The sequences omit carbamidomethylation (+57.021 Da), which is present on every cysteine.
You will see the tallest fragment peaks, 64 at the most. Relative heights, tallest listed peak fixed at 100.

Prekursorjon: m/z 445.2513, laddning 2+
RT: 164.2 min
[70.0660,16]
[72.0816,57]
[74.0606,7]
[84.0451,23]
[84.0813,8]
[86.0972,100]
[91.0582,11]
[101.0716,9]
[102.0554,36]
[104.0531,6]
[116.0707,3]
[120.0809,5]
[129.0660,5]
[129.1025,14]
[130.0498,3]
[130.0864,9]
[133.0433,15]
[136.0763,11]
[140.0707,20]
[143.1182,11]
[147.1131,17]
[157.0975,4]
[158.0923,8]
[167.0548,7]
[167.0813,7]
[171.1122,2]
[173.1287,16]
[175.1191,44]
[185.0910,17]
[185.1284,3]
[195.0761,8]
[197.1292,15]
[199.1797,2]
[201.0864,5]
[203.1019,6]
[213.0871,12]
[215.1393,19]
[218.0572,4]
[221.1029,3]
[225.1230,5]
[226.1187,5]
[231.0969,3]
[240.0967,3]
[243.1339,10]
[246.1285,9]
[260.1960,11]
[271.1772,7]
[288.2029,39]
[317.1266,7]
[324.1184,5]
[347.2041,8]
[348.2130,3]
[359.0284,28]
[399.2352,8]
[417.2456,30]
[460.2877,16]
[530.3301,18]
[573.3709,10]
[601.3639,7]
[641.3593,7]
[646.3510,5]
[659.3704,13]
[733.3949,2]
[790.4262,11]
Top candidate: VGCIITAR
P(correct): 99%
PTMs: only the fixed ones
Molecular formula: C37H68N12O11S
Precursor mass error: +3.3 ppm
Explained intensity: 36%
Backbone bonds with an ion: 6 of 7
Measured neutral mass: 888.488 Da
Residues whose order the peaks leave open: T6-A7
Peak annotations:
72.0816 → imm. V
74.0606 → imm. T
86.0972 → imm. L/I
129.1025 → a2
133.0433 → imm. C(cam)
157.0975 → b2
158.0923 → y1-NH3
175.1191 → y1
317.1266 → b3
347.2041 → y3
460.2877 → y4
573.3709 → y5
733.3949 → y6
790.4262 → y7

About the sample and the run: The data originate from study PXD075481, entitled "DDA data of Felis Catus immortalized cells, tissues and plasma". The specimen is from Felis catus. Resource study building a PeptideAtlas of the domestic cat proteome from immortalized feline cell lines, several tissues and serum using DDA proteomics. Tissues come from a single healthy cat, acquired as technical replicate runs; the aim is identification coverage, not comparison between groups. Sample details: material: brain tissue; health: healthy. Proteins were cut into peptides with trypsin. Fragment spectra were generated by HCD and measured on Q Exactive HF.